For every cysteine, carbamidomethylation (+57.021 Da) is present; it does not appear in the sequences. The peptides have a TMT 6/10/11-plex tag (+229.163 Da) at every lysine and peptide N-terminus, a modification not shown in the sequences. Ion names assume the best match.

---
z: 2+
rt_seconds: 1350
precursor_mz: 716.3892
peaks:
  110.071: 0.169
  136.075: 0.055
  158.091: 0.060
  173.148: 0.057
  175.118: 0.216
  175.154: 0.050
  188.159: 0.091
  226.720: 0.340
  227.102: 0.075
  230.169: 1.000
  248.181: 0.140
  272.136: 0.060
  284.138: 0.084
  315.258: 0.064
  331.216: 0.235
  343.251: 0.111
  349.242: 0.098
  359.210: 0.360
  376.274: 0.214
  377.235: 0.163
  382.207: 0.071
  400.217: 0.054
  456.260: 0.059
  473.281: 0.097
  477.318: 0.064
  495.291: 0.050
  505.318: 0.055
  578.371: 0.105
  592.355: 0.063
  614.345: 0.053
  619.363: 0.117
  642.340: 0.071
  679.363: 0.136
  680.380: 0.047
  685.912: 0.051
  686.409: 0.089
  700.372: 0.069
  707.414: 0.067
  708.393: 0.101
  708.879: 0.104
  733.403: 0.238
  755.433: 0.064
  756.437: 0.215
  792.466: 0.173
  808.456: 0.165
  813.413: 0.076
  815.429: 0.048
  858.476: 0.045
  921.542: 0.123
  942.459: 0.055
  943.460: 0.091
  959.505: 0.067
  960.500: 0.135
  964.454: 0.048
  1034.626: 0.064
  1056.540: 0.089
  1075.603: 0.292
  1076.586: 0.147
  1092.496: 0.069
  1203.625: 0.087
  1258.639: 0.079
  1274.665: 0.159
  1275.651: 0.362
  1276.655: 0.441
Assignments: 158.091 y1-NH3, 175.118 y1, 230.169 tag ion, 272.136 y2-NH3, 349.242 a1, 377.235 b1, 473.281 y4, 619.363 b3, 733.403 b4, 813.413 y7, 942.459 y8, 959.505 b6
What it could be:
1. FIENPELANR [near certain, 99%]
Mods: only the fixed ones
Chemical formula: C61[13C]4H103N16[15N]O19
Theoretical neutral mass: 1430.7721 Da
Neutral mass: 1430.764 Da
Order not fixed by the main ion series: P5-E6, L7-N9

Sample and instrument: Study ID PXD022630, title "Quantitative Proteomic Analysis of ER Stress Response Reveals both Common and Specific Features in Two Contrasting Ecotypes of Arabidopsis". Sample from Arabidopsis thaliana. The sample: material: whole seedlings. Proteins were digested with trypsin. The mass spectrometer used was Q Exactive, with HCD as the fragmentation method.